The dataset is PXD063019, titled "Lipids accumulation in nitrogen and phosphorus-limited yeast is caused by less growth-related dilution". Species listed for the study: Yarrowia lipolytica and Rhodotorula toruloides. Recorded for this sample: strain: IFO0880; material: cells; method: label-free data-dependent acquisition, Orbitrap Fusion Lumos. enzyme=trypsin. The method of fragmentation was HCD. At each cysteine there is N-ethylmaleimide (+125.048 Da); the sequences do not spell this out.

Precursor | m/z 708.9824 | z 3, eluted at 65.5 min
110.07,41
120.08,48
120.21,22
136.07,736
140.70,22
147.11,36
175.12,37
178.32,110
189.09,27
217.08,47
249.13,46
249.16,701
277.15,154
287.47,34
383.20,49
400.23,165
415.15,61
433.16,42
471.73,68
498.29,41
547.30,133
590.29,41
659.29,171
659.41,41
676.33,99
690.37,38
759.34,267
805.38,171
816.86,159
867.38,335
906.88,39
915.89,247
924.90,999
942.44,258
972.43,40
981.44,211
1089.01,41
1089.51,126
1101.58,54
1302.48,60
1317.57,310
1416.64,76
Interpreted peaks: 175.12 [y1] | 400.23 [y3] | 547.30 [y4] | 676.33 [y5] | 805.38 [y6] | 942.44 [y7] | 471.73 [y7^2+] | 1089.51 [y8] | 1317.57 [y9] | 659.29 [y9^2+] | 1416.64 [y10] | 759.34 [y11^2+] | 816.86 [y12^2+] | 867.38 [y13^2+] | 924.90 [y14^2+] | 981.44 [y15^2+] | 277.15 [b2] | 915.89 [y14-H2O^2+] | 972.43 [y15-H2O^2+] | 249.16 [a2] | 189.09 [internal DT-CO] | 217.08 [internal DT] | 433.16 [internal DTDT] | 110.07 [immonium H] | 120.08 [immonium F] | 136.07 [immonium Y]
Peptide: YLDTDTVCFHEEFPQR
Confidence: confident
Other possibilities: nothing close
Formula: C95H133N23O31S | Mass error: -0.2 ppm | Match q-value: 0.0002 | Observed mass: 2123.925 Da | Stretches of unproven order: P14-Q15